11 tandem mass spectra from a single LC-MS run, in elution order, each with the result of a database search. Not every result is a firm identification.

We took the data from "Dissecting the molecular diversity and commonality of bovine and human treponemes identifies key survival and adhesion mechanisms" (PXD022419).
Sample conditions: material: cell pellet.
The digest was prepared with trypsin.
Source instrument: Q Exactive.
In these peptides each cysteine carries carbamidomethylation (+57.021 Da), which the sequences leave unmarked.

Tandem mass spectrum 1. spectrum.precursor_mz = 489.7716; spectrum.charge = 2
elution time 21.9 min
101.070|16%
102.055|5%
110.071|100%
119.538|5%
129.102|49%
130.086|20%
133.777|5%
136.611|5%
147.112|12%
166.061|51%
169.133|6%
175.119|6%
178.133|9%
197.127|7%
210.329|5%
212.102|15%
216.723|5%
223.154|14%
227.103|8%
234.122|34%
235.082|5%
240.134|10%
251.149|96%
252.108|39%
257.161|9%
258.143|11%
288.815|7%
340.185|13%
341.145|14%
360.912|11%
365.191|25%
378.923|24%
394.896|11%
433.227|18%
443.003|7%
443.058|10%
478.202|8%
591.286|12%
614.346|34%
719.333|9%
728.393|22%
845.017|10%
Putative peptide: IHNPELQK (0.99)
Matched peaks: 147.11 y_1 | 614.35 y_5 | 728.39 y_6 | 433.23 y_7(2+) | 251.15 b_2 | 365.19 b_3 | 591.29 b_5 | 129.10 y_1-H2O | 130.09 y_1-NH3 | 257.16 y_2-H2O | 258.14 y_2-NH3 | 223.15 a_2 | 212.10 NP internal | 227.10 PE internal | 252.11 HN internal | 340.19 PEL internal | 341.15 NPE internal | 478.20 HNPE internal | 101.07 imm Q | 102.06 imm E | 110.07 imm H

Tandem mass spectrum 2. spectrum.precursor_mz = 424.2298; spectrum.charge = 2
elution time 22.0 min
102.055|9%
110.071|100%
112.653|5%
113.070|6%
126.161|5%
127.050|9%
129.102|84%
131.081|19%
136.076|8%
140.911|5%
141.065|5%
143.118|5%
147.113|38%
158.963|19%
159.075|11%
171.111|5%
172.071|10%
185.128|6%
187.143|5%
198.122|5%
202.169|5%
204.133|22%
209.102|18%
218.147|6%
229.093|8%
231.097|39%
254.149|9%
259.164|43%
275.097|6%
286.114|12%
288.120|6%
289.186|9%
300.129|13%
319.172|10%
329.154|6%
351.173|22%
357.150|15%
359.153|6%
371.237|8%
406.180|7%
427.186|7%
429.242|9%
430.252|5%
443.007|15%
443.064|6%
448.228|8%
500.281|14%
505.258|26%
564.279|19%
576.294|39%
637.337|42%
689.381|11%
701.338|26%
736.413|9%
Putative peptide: GTLASEAAK (0.99)
Source protein: Adenylate kinase (adk, A0AA87NPV4); Location: 14-22
Matched peaks: 147.11 y_1 | 218.15 y_2 | 289.19 y_3 | 505.26 y_5 | 576.29 y_6 | 689.38 y_7 | 159.08 b_2 | 701.34 b_8 | 129.10 y_1-H2O | 141.07 b_2-H2O | 254.15 b_3-H2O | 131.08 a_2 | 359.15 ASEA internal | 102.06 imm E

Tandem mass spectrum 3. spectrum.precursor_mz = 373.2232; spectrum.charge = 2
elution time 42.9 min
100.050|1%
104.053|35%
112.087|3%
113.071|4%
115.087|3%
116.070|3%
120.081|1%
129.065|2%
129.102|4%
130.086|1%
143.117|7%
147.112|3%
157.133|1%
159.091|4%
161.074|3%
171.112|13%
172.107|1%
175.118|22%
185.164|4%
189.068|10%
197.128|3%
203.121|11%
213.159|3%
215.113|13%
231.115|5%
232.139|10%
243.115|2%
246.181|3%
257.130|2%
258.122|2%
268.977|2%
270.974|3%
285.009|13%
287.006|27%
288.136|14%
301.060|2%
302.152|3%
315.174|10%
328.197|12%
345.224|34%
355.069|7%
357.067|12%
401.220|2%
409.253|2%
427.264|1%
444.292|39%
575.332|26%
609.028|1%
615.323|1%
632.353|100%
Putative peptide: LGMVLGR (0.99)
Matched peaks: 175.12 y_1 | 232.14 y_2 | 345.22 y_3 | 444.29 y_4 | 575.33 y_5 | 632.35 y_6 | 171.11 b_2 | 302.15 b_3 | 401.22 b_4 | 215.11 y_2-NH3 | 328.20 y_3-NH3 | 427.26 y_4-NH3 | 615.32 y_6-NH3 | 143.12 a_2 | 161.07 GM-CO internal | 185.16 VL-CO internal | 189.07 GM internal | 203.12 MV-CO internal | 213.16 VL internal | 231.12 MV internal | 288.14 GMV internal | 104.05 imm M | 112.09 imm R-NH3

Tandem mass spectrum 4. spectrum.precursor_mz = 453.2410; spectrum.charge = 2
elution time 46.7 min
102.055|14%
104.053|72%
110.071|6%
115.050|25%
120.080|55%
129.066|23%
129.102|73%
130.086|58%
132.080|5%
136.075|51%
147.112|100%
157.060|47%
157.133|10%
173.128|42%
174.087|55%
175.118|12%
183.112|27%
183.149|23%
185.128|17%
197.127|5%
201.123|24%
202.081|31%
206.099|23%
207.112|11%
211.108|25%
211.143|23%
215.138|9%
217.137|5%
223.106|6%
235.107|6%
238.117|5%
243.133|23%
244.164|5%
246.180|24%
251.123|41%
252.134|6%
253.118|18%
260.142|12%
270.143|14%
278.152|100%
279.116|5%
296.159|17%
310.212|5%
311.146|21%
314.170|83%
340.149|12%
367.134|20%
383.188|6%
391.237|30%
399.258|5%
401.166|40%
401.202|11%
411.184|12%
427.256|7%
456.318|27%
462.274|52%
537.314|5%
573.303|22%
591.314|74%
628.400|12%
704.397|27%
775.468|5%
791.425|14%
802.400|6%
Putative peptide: NSLEALMK (0.99)
Source protein: Uncharacterized protein (HMPREF9195_01478, A0AA87NQQ0); Location: 480-487
Matched peaks: 147.11 y_1 | 278.15 y_2 | 391.24 y_3 | 462.27 y_4 | 591.31 y_5 | 296.16 y_5(2+) | 704.40 y_6 | 791.43 y_7 | 202.08 b_2 | 129.10 y_1-H2O | 130.09 y_1-NH3 | 260.14 y_2-H2O | 573.30 y_5-H2O | 174.09 a_2 | 314.17 LEA internal | 401.20 SLEA internal | 427.26 LEAL internal | 102.06 imm E | 104.05 imm M

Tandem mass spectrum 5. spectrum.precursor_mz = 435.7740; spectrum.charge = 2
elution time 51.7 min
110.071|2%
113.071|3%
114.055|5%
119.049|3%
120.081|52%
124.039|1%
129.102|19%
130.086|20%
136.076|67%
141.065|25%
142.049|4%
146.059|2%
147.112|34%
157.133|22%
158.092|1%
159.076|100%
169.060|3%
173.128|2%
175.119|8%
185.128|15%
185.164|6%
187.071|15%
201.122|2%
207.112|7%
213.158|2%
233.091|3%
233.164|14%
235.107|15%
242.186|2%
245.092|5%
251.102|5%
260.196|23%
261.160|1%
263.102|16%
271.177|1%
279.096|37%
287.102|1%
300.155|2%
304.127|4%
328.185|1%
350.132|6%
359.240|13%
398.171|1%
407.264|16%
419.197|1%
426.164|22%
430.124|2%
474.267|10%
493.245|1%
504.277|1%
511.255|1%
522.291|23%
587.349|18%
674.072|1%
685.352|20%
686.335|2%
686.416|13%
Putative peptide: ALVLDALR (0.75) or ALVLDAIR (0.15)
The I/L forms fit the peaks equally well.
Matched peaks for the first candidate: 175.12 y_1 | 359.24 y_3 | 474.27 y_4 | 587.35 y_5 | 686.42 y_6 | 185.13 b_2 | 158.09 y_1-NH3 | 271.18 y_2-NH3 | 157.13 a_2
Further peaks fit a co-eluting peptide: DAYDFIK, charge 2, m/z 436.21; its peaks: 147.11 y_1 | 187.07 b_2 | 260.20 y_2 | 350.13 b_3 | 407.26 y_3 | 522.29 y_4 | 685.35 y_5

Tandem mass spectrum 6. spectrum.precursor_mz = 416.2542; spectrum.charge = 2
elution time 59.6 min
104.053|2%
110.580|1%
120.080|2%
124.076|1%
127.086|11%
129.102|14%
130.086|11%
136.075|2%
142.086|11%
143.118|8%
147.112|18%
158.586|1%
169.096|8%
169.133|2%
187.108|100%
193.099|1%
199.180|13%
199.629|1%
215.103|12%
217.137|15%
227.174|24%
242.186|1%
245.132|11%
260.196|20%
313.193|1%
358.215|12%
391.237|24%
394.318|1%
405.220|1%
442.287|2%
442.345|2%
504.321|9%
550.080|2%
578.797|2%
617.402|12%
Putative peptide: DVLIMLK (0.99)
Source protein: Fructose-bisphosphate aldolase class 1 (fda, A0AA87NQC8); Location: 207-213
Matched peaks: 147.11 y_1 | 260.20 y_2 | 391.24 y_3 | 504.32 y_4 | 617.40 y_5 | 215.10 b_2 | 129.10 y_1-H2O | 130.09 y_1-NH3 | 242.19 y_2-H2O | 187.11 a_2 | 199.18 LI-CO internal | 217.14 IM-CO internal | 227.17 LI internal | 245.13 IM internal | 358.22 LIM internal | 104.05 imm M

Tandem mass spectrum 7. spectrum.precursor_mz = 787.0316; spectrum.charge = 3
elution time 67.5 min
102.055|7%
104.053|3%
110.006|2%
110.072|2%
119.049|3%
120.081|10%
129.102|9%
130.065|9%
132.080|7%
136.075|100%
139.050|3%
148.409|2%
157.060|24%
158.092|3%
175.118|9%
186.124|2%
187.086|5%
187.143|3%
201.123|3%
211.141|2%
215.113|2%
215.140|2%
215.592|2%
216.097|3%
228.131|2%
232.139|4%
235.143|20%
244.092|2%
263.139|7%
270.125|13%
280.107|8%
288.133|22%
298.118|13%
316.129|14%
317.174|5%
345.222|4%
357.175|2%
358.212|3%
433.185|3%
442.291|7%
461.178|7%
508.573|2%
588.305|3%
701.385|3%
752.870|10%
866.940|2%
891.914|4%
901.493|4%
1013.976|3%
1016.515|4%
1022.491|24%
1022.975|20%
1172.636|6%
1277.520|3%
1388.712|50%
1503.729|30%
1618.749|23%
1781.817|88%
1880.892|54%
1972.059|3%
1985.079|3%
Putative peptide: EWYVYDDSERDSILNEIGR (0.99)
Source protein: DNA gyrase subunit B (gyrB, A0AA87NLT6); Location: 547-565
Matched peaks: 175.12 y_1 | 232.14 y_2 | 345.22 y_3 | 588.31 y_5 | 701.39 y_6 | 901.49 y_8 | 1016.52 y_9 | 1172.64 y_10 | 1388.71 y_12 | 1503.73 y_13 | 1618.75 y_14 | 1781.82 y_15 | 1880.89 y_16 | 1022.49 y_17(2+) | 316.13 b_2 | 158.09 y_1-NH3 | 215.11 y_2-NH3 | 1013.98 y_17-NH3(2+) | 298.12 b_2-H2O | 461.18 b_3-H2O | 102.06 a_1 | 288.13 a_2 | 201.12 SI internal | 216.10 NE-CO internal | 228.13 LN internal | 235.14 YV-CO internal | 244.09 NE internal | 263.14 YV internal | 357.18 LNE internal | 136.08 imm Y

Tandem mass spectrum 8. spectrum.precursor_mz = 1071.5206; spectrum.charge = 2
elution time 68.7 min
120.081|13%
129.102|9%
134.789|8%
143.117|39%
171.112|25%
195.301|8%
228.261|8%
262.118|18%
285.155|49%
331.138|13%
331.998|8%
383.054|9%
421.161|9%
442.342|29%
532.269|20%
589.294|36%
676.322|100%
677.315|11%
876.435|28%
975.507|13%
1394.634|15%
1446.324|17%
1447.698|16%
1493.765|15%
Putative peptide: GINFSIDSGEFVSISGPSGSGK (0.90)
Source protein: ABC transporter domain-containing protein (HMPREF9195_02079, A0AA87NKK6); Location: 25-46
Matched peaks: 532.27 y_6 | 589.29 y_7 | 676.32 y_8 | 876.44 y_10 | 975.51 y_11 | 171.11 b_2 | 285.16 b_3 | 129.10 y_1-H2O | 143.12 a_2 | 262.12 NF internal | 120.08 imm F

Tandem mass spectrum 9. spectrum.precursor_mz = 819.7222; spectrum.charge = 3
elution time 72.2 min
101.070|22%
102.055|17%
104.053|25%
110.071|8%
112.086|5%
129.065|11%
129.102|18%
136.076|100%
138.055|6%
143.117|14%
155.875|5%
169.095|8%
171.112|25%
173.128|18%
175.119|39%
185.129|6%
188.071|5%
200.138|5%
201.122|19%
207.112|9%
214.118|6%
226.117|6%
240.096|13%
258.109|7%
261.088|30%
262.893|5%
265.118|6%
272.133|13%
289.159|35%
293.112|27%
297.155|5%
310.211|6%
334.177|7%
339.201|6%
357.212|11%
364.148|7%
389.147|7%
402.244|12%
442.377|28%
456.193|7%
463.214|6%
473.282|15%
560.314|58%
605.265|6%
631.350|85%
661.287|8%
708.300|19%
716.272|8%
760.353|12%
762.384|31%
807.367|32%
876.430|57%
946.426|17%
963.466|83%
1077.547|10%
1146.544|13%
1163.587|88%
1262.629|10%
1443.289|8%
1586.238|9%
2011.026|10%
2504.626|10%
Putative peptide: VAYEMGGVMEQVSLSNMASAINR (0.99)
Source protein: Protein-glutamate methylesterase/protein-glutamine glutaminase (cheB, A0AA87NU91); Location: 359-381
Matched peaks: 175.12 y_1 | 289.16 y_2 | 402.24 y_3 | 473.28 y_4 | 560.31 y_5 | 631.35 y_6 | 762.38 y_7 | 876.43 y_8 | 963.47 y_9 | 1163.59 y_11 | 1262.63 y_12 | 171.11 b_2 | 334.18 b_3 | 463.21 b_4 | 708.30 b_7 | 807.37 b_8 | 272.13 y_2-NH3 | 946.43 y_9-NH3 | 1146.54 y_11-NH3 | 143.12 a_2 | 173.13 SL-CO internal | 185.13 AI internal | 201.12 SL internal | 214.12 GGV internal | 240.10 EQ-H2O internal | 258.11 EQ internal | 261.09 EM internal | 265.12 YE-CO internal | 293.11 YE internal | 364.15 AYE internal | 389.15 MEQ internal | 101.07 imm Q | 102.06 imm E | 104.05 imm M | 112.09 imm R-NH3 | 136.08 imm Y

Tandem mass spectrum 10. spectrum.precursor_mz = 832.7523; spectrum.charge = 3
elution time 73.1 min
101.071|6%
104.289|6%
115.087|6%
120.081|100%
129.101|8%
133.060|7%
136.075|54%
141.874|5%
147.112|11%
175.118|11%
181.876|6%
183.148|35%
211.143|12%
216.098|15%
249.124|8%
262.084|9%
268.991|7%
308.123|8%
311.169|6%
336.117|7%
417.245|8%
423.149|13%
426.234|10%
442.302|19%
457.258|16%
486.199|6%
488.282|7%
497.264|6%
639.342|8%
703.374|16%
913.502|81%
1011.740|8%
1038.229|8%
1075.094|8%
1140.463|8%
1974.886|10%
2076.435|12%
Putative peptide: SGYDVDLGANM(+15.99)IAFLPISQAAAQK (0.90)
Source protein: Cytidylate kinase (cmk, A0AA87NSD3); Location: 353-376
Matched peaks: 147.11 y_1 | 417.25 y_4 | 488.28 y_5 | 703.37 y_7 | 913.50 y_9 | 457.26 y_9(2+) | 308.12 b_3 | 423.15 b_4 | 129.10 y_1-H2O | 183.15 LP-CO internal | 211.14 LP internal | 216.10 SQ internal | 262.08 NM(+15.99) internal | 336.12 GYD internal | 426.23 PISQ internal | 101.07 imm Q | 120.08 imm F | 136.08 imm Y

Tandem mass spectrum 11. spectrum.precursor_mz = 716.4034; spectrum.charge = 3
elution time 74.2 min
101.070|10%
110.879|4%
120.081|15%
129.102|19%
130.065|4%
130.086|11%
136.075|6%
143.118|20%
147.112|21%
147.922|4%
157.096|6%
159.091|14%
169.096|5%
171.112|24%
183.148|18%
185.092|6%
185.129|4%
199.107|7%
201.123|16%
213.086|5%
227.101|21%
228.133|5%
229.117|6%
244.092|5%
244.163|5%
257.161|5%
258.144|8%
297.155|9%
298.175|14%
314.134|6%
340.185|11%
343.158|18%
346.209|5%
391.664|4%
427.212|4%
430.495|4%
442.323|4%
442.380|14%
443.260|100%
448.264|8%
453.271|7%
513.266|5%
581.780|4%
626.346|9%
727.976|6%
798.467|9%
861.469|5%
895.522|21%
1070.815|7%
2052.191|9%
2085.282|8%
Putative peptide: AVVQDILDTPISPELLPAQK (0.90)
Source protein: Glutamine-dependent NAD(+) synthetase (HMPREF9195_01503, A0AA87NR30); Location: 541-560
Matched peaks: 147.11 y_1 | 346.21 y_3 | 443.26 y_4 | 798.47 y_7 | 895.52 y_8 | 448.26 y_8(2+) | 171.11 b_2 | 513.27 b_5 | 626.35 b_6 | 129.10 y_1-H2O | 130.09 y_1-NH3 | 257.16 y_2-H2O | 258.14 y_2-NH3 | 143.12 a_2 | 157.10 SP-CO internal | 169.10 PA internal | 185.09 SP internal | 199.11 TP internal | 201.12 IS internal | 227.10 PE internal | 228.13 VQ internal | 229.12 DI internal | 244.09 QD internal | 297.16 PAQ internal | 298.18 PIS internal | 314.13 DTP internal | 340.19 PEL internal | 343.16 VQD internal | 453.27 PELL internal | 101.07 imm Q